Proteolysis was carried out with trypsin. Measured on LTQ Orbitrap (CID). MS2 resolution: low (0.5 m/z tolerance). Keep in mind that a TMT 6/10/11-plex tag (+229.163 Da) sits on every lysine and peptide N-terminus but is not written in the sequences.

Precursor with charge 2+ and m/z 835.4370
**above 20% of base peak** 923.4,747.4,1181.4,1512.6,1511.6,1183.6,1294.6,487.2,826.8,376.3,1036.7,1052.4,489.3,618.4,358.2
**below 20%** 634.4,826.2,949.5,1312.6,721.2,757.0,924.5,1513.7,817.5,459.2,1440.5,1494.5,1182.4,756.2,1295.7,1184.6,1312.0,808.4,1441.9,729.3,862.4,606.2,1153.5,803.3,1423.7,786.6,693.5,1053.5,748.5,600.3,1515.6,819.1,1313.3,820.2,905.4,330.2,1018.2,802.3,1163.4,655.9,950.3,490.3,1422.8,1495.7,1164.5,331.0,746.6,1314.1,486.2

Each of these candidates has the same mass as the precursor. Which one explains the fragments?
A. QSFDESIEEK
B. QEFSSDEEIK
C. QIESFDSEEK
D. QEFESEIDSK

Candidate B. Matched b and y ions: 8 for A, 18 for B, 9 for C and 9 for D.

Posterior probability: 0.99
Explained peaks: a1 at 330.2, b1 at 358.2, y1 at 376.3, a2 at 459.2, b2 at 487.2, y2 at 489.3, y2 isotope at 490.3, y3-H2O at 600.3, a3 at 606.2, y3 at 618.4, b3 at 634.4, a4 at 693.5, b4 at 721.2, y4 at 747.4, y4 isotope at 748.5, b5 at 808.4, y5 at 862.4, b6-H2O at 905.4, b6 at 923.4, b6 isotope at 924.5, y6 at 949.5, y6 isotope at 950.3, y7 at 1036.7, b7 at 1052.4, b7 isotope at 1053.5, a8 at 1153.5, b8 at 1181.4, b8 isotope at 1182.4, y8 at 1183.6, y8 isotope at 1184.6, b9 at 1294.6, b9 isotope at 1295.7, y9 at 1312.6